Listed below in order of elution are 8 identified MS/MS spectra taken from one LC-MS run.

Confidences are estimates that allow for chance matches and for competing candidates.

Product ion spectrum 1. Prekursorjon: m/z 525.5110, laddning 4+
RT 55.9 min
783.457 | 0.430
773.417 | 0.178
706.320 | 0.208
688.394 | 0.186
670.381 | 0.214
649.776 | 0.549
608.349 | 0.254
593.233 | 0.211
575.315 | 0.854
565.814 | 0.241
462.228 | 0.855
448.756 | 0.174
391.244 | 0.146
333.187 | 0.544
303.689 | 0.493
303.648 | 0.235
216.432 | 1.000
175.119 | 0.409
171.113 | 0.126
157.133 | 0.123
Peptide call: DM[Oxidation]HKFEDHELIILETGR (0.90)
Source protein: Ribonuclease J (rnj, A0AAX1K353) | Protein's organism: Streptococcus mutans
Peaks accounted for: 175.12: y1 | 333.19: y3 | 462.23: y4 | 575.32: y5 | 593.23: b9 2+ | 649.78: b10 2+ | 670.38: y6-H2O | 688.39: y6 | 706.32: b11 2+ | 783.46: y7-H2O

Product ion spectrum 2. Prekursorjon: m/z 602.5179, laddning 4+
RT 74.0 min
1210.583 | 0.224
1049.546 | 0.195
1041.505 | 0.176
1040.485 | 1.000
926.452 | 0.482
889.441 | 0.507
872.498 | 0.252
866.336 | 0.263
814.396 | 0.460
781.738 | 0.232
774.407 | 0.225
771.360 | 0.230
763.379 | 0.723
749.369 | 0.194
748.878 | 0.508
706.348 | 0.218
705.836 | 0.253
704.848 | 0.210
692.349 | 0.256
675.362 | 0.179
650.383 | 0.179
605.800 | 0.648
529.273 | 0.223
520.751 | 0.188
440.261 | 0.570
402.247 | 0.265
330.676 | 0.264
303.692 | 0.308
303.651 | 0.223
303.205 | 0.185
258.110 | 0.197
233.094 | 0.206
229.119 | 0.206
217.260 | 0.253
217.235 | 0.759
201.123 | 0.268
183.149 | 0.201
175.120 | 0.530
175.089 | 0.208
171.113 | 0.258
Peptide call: AGNFSMEEMAEGINYAHDHGVK (0.90)
Source protein: Collagenase (Q6DUC7) | Protein's organism: Streptococcus mutans
Peaks accounted for: 258.11: int AEG | 303.21: y3 | 440.26: y4 | 520.75: y9 2+ | 605.80: y11 2+ | 692.35: y6 | 705.84: y13 2+ | 763.38: y7 | 771.36: y14 2+ | 866.34: b8 | 926.45: y8 | 1040.49: y9 | 1210.58: y11

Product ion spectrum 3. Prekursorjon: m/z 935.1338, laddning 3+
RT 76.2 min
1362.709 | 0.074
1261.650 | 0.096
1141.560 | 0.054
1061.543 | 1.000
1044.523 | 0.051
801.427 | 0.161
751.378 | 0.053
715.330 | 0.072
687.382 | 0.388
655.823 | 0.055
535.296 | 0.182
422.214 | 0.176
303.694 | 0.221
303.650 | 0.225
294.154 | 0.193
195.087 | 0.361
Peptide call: GHVQITDKSNVMMTSIPYNPGWTVK (0.90)
Source protein: YfhO family protein (IGS65_007125, A0AAX1K1T0) | Protein's organism: Streptococcus mutans
Peaks accounted for: 195.09: b2 | 294.15: b3 | 422.21: b4 | 535.30: b5 | 655.82: b12 2+ | 687.38: y6 | 751.38: b7 | 801.43: y7 | 1044.52: y9-NH3 | 1061.54: y9 | 1261.65: y11 | 1362.71: y12

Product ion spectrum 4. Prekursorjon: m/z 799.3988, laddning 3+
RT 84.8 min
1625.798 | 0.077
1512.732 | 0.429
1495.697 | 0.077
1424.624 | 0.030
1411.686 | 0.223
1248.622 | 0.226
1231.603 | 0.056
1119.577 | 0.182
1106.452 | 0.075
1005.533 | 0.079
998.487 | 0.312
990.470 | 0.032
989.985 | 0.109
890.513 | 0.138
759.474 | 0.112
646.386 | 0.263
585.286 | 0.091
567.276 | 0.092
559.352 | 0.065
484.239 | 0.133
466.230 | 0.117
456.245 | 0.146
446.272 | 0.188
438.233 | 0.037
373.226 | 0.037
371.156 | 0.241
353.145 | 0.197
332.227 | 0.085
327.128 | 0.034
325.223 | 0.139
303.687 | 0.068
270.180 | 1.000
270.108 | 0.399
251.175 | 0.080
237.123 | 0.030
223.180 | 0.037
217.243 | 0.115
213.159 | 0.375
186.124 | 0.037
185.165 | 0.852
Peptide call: VIGMPGDTITYENDMLSINGKK (0.99)
Peaks accounted for: 185.17: a2 | 186.12: int GK | 213.16: b2 | 270.11: int PGD | 270.18: b3 | 332.23: y3 | 371.16: int PGDT | 446.27: y4 | 484.24: int PGDTI | 559.35: y5 | 585.29: int PGDTIT | 646.39: y6 | 759.47: y7 | 890.51: y8 | 998.49: y18 2+ | 1005.53: y9 | 1119.58: y10 | 1231.60: y11-NH3 | 1248.62: y11 | 1411.69: y12 | 1495.70: y13-NH3 | 1512.73: y13

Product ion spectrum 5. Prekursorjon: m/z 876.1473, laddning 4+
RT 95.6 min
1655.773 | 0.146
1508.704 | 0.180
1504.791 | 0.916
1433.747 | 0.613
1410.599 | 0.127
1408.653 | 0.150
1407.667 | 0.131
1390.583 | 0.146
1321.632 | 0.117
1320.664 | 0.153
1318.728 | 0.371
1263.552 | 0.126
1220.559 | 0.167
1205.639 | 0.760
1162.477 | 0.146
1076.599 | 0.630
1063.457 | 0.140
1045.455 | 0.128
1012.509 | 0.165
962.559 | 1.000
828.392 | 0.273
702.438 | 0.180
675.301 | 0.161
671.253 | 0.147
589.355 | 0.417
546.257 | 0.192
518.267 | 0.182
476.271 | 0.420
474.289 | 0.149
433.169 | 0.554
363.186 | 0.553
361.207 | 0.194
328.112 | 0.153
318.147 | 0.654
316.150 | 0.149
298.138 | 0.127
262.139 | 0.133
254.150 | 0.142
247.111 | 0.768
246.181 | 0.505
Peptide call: LDSYASSHTTPDDLDDIFTSGNHNNFYLDVK (0.90)
Source protein: TcaA 4th domain-containing protein (IGS65_005415, A0AAX1JZY9) | Protein's organism: Streptococcus mutans
Peaks accounted for: 246.18: y2 | 298.14: b3-H2O | 316.15: b3 | 361.21: y3 | 474.29: y4 | 828.39: y14 2+ | 1012.51: y8 | 1045.46: b10-H2O | 1063.46: b10 | 1390.58: b13 | 1407.67: y12 | 1508.70: y13 | 1655.77: y14

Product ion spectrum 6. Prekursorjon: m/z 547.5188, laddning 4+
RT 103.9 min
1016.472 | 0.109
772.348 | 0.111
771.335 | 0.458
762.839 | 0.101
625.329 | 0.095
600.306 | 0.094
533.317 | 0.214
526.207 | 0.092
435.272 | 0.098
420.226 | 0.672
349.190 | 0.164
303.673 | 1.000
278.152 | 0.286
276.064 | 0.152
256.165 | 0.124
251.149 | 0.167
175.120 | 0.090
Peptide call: DC[Carbamidomethyl]LHEFDERLPEIIAAMK (0.90)
Source protein: Phosphopentomutase (deoB, Q8DTU0) | Protein's organism: Streptococcus mutans
Peaks accounted for: 251.15: int LH | 256.17: int IAA | 276.06: b2 | 278.15: y2 | 349.19: y3 | 420.23: y4 | 526.21: b4 | 600.31: y15 3+ | 771.34: b12 2+

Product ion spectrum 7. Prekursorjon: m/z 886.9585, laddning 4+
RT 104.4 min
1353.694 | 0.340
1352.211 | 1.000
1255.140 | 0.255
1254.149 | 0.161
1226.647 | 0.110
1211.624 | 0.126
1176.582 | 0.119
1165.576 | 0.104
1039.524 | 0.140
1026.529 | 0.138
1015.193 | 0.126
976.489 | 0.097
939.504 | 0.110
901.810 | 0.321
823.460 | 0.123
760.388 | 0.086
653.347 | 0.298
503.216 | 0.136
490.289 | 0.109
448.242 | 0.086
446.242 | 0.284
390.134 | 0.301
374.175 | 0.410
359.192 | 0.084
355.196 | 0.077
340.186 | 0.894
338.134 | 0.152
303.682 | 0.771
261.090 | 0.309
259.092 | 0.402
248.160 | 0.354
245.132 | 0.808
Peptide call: IMEEPELPVSATC[Carbamidomethyl]VRVPILFSHSEAVYIETK (0.90)
Source protein: Aspartate-semialdehyde dehydrogenase (asd, P10539) | Protein's organism: Streptococcus mutans
Peaks accounted for: 245.13: b2 | 248.16: y2 | 259.09: int EE | 261.09: int ME | 340.19: int PEL | 355.20: int PVSA | 359.19: y3-H2O | 374.18: b3 | 390.13: int MEE | 490.29: y4 | 503.22: b4 | 653.35: y5 | 823.46: y7 | 901.81: y24 3+ | 939.50: y25 3+ | 1039.52: y9 | 1176.58: y10 | 1254.15: y22 2+ | 1352.21: y24 2+

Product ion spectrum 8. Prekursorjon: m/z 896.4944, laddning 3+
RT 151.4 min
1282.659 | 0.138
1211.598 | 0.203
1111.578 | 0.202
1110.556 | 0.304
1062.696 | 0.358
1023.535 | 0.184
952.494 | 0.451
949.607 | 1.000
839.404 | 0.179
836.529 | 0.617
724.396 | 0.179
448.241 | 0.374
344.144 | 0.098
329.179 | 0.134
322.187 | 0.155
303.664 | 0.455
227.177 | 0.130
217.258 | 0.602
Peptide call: ALLKEAPLLILDDATSALDYLTEAK (0.90)
Source protein: ABC transporter ATP-binding protein (IGS65_002850, A0AAX1K4I5) | Protein's organism: Streptococcus mutans
Peaks accounted for: 227.18: int LL | 329.18: y3-H2O | 344.14: int LDD | 448.24: y4 | 724.40: y6 | 836.53: b8 | 839.40: y7 | 949.61: b9 | 952.49: y8 | 1023.54: y9 | 1062.70: b10 | 1110.56: y10 | 1211.60: y11 | 1282.66: y12

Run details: Source species: Streptococcus mutans serotype C. Streptococcus mutans wild type and deletion mutants of sortase A and the 4'-phosphopantetheinyl transferase Sfp were compared. These runs are the proteomes of cytoplasmic membrane preparations from each strain. The design tests how the gene deletions change the membrane proteome. Recorded for this sample: material: cytoplasmic membrane; medium: Terleckyj defined medium; genotype: wild type. Protease used: trypsin. Acquired on Q Exactive HF.